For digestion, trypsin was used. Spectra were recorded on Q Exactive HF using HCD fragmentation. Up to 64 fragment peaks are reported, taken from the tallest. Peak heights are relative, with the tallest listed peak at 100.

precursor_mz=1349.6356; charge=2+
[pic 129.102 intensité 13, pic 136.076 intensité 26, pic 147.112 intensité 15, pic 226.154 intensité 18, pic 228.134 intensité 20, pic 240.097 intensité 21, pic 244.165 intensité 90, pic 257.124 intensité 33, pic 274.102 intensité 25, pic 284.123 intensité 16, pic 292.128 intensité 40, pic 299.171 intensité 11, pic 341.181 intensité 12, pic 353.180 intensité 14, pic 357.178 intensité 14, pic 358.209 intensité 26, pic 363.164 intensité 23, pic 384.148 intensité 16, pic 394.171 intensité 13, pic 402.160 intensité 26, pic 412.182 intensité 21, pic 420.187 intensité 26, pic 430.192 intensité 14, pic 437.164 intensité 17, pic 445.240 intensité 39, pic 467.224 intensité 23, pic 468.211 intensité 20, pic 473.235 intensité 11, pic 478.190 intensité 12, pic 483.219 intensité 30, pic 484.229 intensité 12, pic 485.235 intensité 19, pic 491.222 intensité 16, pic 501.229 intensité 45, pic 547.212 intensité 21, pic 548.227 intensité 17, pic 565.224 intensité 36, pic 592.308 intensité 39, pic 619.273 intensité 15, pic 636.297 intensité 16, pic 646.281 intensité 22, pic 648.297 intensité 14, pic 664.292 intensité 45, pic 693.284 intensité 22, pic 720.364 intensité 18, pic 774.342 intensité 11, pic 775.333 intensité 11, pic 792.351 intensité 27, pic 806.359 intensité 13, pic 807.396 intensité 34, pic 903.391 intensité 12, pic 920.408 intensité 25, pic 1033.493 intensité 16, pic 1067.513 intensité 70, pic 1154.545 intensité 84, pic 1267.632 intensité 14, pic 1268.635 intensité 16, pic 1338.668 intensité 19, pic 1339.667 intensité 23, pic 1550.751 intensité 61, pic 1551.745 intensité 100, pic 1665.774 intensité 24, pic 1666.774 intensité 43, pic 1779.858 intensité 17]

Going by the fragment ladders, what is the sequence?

The neutral mass of the precursor (m/z 1349.6356, 2+) is 2697.257 Da.

y series, read from the C-terminus, beginning at water plus a proton (19.018):
y1 147.112: +128.094 = K
y2 244.165: +97.053 = P
y3 358.209: +114.044 = N
y4 445.240: +87.031 = S
y5 592.308: +147.068 = F
y6 720.364: +128.056 = Q
y7 807.396: +87.032 = S
y9 1067.513: +260.117 = perhaps L/I + M(+15.99), or P + Y (order unknown)
y10 1154.545: +87.032 = S
y11 1267.632: +113.087 = L/I
y12 1338.668: +71.036 = A
y14 1550.751: +212.083 = perhaps D + P (order unknown)
y15 1665.774: +115.023 = D
Spacing between the final y ion and MH+: 1032.49 = an unresolved gap

b ions: N-terminus first, starting mass one proton (1.007):
b(n) 228.134: +227.127 = perhaps A + R, or L/I + N, or Q + V (order unknown)
b(n) 430.192: +202.058 = perhaps A + M, or C + V, or D + S (order unknown)
b(n) 501.229: +71.037 = A
b(n) 664.292: +163.063 = Y
b(n) 792.351: +128.059 = Q
b(n) 920.408: +128.057 = Q
b(n) 1033.493: +113.085 = L/I

Combined: [227.127 Da][202.058 Da]AYQQLD[212.083 Da]ALS[260.117 Da]SQFSNPK. These steps give only the mass of each gap. L = Leu or Ile.

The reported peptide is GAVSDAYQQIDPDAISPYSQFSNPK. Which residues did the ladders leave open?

The gap of 227.127 is GAV, calculated 227.127.
The gap of 202.058 is SD, calculated 202.059.
The gap of 212.083 is PD, calculated 212.080.
The gap of 260.117 is PY, calculated 260.116.
Calculated mass 2697.256 Da; observed 2697.257 Da.

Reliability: 99%
Peaks accounted for: 147.112 y1; 244.165 y2; 358.209 y3; 445.240 y4; 592.308 y5; 720.364 y6; 807.396 y7; 1067.513 y9; 1154.545 y10; 1267.632 y11; 1338.668 y12; 1550.751 y14; 1665.774 y15; 228.134 b3; 430.192 b5; 501.229 b6; 664.292 b7; 792.351 b8; 920.408 b9; 1033.493 b10; 129.102 y1-H2O; 226.154 y2-H2O; 341.181 y3-NH3; 412.182 b5-H2O; 483.219 b6-H2O; 646.281 b7-H2O; 774.342 b8-H2O; 903.391 b9-NH3; 473.235 a6; 636.297 a7; 257.124 QQ internal; 274.102 SDA internal; 284.123 PDA internal; 292.128 YQ internal; 357.178 QID internal; 363.164 AYQ internal; 420.187 YQQ internal; 437.164 SDAY internal; 478.190 DAYQ internal; 485.235 QQID internal; 491.222 AYQQ internal; 136.076 Y immonium; 1268.635 y11 13C; 1339.667 y12 13C; 1551.745 y14 13C; 1666.774 y15 13C